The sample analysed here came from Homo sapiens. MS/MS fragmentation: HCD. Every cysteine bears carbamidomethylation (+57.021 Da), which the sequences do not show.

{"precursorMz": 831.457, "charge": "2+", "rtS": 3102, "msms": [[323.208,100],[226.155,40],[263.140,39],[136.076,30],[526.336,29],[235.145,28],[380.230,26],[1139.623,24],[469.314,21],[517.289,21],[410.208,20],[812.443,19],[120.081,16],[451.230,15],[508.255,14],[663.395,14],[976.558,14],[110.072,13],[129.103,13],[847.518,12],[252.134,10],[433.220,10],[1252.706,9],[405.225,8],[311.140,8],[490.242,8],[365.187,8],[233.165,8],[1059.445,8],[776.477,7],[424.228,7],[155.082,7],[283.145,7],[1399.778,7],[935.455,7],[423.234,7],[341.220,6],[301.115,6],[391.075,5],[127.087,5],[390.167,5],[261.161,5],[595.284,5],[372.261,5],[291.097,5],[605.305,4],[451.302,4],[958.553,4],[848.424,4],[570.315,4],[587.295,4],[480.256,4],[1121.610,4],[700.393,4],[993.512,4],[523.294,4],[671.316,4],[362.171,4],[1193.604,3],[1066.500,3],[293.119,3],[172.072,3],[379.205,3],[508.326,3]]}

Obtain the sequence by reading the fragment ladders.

For the precursor at m/z 831.457 in charge state 2+, the neutral mass is 1660.899 Da.

Here is the y series, read from the C-terminus and starting from water plus a proton (19.018):
y? 372.261: +353.243 = a gap of unknown composition
y? 469.314: +97.053 = P
y? 526.336: +57.022 = G
y? 663.395: +137.059 = H
y? 776.477: +113.082 = L/I
y? 847.518: +71.041 = A
y? 976.558: +129.040 = E
y? 1139.623: +163.065 = Y
y? 1252.706: +113.083 = L/I
y? 1399.778: +147.072 = F
Final y -> MH+: 262.13 = perhaps V + Y (order unknown)

From a start of one proton (1.007), the b ions read from the N-terminal end:
b2 263.140: +262.133 = perhaps V + Y (order unknown)
b3 410.208: +147.068 = F
b4 523.294: +113.086 = L/I
b? 1193.604: +670.310 = a gap of unknown composition

Partial sequence: (262.133 Da)FLYEALHGP(353.243 Da). Mass does not tell L from I, so L stands for either.

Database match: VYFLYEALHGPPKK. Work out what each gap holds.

VY weighs 262.132, for the gap of 262.133.
PKK weighs 353.243, for the gap of 353.243.
The whole peptide comes to 1660.898 Da, against 1660.899 measured.

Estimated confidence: 99%
Peak assignments: 110.072: immonium H, 120.081: immonium F, 127.087: int GP-CO, 129.103: y_1-H2O, 136.076: immonium Y, 155.082: int GP, 226.155: int PK, 233.165: int FL-CO, 235.145: a_2, 252.134: int GPP, 261.161: int FL, 263.140: b_2, 283.145: int YF-CO, 311.140: int YF, 323.208: int PPK, 372.261: y_3, 380.230: y_7-NH3²⁺, 405.225: int LHGP, 410.208: b_3, 451.230: int EALH, 451.302: y_4-H2O, 469.314: y_4, 523.294: b_4, 526.336: y_5, 570.315: y_10²⁺, 663.395: y_6, 700.393: y_12²⁺, 776.477: y_7, 847.518: y_8, 958.553: y_9-H2O, 976.558: y_9, 1121.610: y_10-H2O, 1139.623: y_10, 1193.604: b_10, 1252.706: y_11, 1399.778: y_12